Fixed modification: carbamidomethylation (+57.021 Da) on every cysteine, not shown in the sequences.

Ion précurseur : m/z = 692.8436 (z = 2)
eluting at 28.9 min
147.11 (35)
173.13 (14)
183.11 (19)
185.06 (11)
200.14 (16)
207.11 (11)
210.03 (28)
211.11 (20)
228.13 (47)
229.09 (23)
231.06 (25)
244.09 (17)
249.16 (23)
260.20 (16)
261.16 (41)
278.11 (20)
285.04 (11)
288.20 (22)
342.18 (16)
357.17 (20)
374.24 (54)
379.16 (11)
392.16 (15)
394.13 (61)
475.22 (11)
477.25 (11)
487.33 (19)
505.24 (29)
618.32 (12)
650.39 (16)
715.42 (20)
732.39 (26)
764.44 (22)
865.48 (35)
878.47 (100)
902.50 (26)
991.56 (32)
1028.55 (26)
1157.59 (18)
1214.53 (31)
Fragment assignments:
147.11 → y1+
261.16 → y2+
374.24 → y3+
487.33 → y4+
715.42 → y6+
878.47 → y7+
991.56 → y8+
231.06 → b2+
394.13 → b3+
342.18 → int NNI
392.16 → int YNN
505.24 → int IYNN
Putative IDs:
1) DDYIYNNIINK (firm)
Modified residues: none; Molecular formula: C62H93N15O21; Precursor error: +4.0 ppm; Explained intensity: 44%; Backbone bonds with an ion: 8 of 10; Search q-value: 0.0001; Precursor neutral mass: 1383.673 Da; Order not shown by the fragments: none
Probably mixed in: LNEYTNYINLK, 2+, precursor 692.86. Ions: b2+ 228.13, y2+ 260.20, y5+ 650.39, y7+ 865.48, y8+ 1028.55, y9+ 1157.59

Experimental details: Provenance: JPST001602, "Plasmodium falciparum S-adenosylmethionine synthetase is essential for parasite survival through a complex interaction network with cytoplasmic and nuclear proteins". Cleaved with trypsin. Fragmentation by HCD.